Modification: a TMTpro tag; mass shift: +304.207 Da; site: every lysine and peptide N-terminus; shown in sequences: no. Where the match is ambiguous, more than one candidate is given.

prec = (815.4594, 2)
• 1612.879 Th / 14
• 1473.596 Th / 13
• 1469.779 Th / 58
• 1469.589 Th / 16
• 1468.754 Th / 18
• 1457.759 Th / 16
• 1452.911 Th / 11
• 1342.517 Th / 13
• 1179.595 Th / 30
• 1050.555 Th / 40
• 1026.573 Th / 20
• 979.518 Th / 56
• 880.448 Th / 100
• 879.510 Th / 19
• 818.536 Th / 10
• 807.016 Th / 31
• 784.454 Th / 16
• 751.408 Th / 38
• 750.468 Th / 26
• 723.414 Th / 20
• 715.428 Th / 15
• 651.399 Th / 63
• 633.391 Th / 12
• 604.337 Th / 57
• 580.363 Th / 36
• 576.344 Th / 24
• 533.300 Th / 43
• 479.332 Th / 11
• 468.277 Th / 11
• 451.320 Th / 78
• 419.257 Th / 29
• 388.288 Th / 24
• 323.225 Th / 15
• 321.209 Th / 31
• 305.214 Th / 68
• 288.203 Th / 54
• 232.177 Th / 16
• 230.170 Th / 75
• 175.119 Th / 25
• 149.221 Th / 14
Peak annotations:
b5	880.45
y1	451.32
tag ion	305.21
y3	651.40
b3	604.34
b6	979.52
b2	533.30
b7	1050.56
b4	751.41
y2	580.36
b8	1179.60
b1	419.26
y4	750.47
a3	576.34
a4	723.41
y6	1026.57
y5	879.51
y3-H2O	633.39
Shortlist:
#1 NNAFEVAEK [99%]
Formula: C60[13C]14H118N14[15N]4O22 | Monoisotopic mass: 1628.9019 Da | Precursor mass error: +1.4 ppm | Cleavages seen: 8 of 8 | Taxon: Mus musculus | Order not shown by the fragments: none

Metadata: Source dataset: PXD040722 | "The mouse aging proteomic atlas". The material is from Mus musculus. Sample details: strain: C57BL/6J; genotype: wild type; mixed in run: ages 6, 15, 24 and 30 months. Proteins were subjected to digestion with trypsin. The instrument was Orbitrap Fusion Lumos.